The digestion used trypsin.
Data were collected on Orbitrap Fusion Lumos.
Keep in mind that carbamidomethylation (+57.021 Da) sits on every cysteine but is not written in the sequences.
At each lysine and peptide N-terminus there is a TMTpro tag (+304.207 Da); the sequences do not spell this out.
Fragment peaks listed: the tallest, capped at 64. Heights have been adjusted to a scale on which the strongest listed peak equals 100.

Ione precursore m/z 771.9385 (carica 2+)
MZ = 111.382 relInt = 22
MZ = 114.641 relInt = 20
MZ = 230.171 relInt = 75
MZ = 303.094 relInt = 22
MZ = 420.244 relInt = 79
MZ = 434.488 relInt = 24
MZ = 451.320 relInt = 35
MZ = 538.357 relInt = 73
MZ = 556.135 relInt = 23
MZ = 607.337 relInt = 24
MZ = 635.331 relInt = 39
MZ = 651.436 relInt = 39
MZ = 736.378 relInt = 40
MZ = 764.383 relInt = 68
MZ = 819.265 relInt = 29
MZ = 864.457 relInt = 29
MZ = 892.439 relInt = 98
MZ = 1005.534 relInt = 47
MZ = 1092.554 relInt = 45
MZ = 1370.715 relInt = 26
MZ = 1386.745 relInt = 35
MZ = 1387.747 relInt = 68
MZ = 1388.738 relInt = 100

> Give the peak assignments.
ion	m/z
y1	451.32
y2	538.36
y3	651.44
b1	420.24
b3	635.33
b4	764.38
b5	892.44
b6	1005.53
b7	1092.55
a3	607.34

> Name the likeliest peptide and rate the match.
DSQEQLSK
Confidence: very strong
Also possible: -

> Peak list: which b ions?
b1, b3, b4, b5, b6 and b7.